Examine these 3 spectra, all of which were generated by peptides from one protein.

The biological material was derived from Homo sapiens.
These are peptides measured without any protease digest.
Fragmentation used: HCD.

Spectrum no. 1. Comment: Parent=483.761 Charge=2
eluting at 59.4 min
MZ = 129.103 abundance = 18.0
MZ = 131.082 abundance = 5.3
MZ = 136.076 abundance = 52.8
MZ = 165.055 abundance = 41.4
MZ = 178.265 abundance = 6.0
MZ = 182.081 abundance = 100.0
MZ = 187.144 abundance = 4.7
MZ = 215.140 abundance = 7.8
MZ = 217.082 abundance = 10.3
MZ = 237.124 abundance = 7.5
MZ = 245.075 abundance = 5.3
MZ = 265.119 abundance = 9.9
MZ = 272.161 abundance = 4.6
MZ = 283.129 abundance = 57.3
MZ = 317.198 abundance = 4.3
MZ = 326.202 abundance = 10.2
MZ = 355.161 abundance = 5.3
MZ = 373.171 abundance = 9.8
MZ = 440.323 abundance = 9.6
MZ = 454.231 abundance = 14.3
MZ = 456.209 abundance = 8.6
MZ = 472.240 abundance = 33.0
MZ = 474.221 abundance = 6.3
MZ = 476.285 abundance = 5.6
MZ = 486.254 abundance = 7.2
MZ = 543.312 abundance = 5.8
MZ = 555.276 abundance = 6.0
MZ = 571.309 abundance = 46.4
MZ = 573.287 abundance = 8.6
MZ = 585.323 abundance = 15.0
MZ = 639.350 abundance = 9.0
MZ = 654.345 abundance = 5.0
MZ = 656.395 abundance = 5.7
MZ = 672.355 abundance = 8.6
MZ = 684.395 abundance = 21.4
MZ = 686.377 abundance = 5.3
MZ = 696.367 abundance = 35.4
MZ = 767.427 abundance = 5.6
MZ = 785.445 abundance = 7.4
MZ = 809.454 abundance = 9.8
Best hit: DEKVVITY
ID confidence: confident
Competing matches: nothing close
Peak identities:
m/z 136.076: immonium Y
m/z 182.081: y1
m/z 187.144: IT-CO internal
m/z 215.140: IT internal
m/z 217.082: a2
m/z 245.075: b2
m/z 265.119: y2-H2O
m/z 283.129: y2
m/z 355.161: b3-H2O
m/z 373.171: b3
m/z 440.323: KVVI internal
m/z 454.231: b4-H2O
m/z 472.240: b4
m/z 543.312: a5
m/z 571.309: b5
m/z 656.395: a6
m/z 684.395: b6
m/z 767.427: b7-H2O
m/z 785.445: b7

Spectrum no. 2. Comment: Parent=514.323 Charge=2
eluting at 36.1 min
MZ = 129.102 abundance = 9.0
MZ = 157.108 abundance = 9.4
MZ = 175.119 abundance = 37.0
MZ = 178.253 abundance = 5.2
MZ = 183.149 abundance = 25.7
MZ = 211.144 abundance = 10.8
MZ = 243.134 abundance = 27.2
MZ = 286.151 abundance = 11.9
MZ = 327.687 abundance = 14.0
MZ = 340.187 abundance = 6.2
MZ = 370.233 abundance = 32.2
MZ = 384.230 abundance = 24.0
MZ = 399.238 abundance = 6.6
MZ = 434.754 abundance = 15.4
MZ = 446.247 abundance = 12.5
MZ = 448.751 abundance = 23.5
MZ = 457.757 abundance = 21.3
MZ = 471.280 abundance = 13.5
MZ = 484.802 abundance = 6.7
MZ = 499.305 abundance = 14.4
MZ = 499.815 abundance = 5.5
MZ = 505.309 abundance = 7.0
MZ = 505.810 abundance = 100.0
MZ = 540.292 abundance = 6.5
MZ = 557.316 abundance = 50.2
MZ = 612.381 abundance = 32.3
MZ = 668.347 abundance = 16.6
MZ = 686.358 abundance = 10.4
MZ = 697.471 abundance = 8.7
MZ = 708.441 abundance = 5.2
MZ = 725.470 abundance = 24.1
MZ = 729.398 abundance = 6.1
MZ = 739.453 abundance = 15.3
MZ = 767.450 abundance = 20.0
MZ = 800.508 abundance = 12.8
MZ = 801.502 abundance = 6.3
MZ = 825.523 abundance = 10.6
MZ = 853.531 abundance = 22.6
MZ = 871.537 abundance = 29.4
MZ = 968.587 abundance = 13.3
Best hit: RASAIIIQR
ID confidence: confident
Competing matches: nothing close
Peak identities:
m/z 157.108: y1-H2O
m/z 175.119: y1
m/z 286.151: y2-NH3
m/z 399.238: y3-NH3
m/z 499.305: b5
m/z 505.810: precursor-NH3^2
m/z 612.381: b6
m/z 697.471: a7
m/z 708.441: b7-NH3
m/z 725.470: b7
m/z 800.508: y7
m/z 853.531: b8
m/z 871.537: y8

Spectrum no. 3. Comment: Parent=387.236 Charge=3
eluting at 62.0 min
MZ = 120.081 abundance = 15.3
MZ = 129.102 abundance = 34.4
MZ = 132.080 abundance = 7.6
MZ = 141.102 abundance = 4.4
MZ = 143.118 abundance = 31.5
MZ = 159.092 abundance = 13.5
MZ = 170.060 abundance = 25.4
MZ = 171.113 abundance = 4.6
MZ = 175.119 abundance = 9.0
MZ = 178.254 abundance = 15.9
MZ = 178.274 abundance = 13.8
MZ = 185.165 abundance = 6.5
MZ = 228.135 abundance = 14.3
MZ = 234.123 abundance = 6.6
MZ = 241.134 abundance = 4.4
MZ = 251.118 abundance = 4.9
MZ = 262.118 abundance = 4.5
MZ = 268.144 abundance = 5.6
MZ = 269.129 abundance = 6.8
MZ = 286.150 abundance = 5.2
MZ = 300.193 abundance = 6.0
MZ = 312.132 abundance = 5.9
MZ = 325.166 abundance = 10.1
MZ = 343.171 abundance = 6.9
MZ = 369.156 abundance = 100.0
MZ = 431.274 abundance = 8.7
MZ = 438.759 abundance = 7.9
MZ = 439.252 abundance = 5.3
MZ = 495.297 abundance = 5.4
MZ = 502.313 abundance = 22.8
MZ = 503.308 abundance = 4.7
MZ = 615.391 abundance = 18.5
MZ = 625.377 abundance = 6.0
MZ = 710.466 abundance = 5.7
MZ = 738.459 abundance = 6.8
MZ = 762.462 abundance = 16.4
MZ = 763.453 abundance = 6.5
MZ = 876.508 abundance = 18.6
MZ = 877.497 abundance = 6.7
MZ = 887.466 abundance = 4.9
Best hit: AVINFLAKQR
ID confidence: confident
Competing matches: nothing close
Peak identities:
m/z 120.081: immonium F
m/z 143.118: a2
m/z 171.113: b2
m/z 175.119: y1
m/z 286.150: y2-NH3
m/z 431.274: y3
m/z 438.759: y7^2
m/z 495.297: y8^2
m/z 502.313: y4
m/z 615.391: y5
m/z 762.462: y6
m/z 876.508: y7

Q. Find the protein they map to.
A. Abnormal spindle-like microcephaly-associated protein (ASPM, Q8IZT6).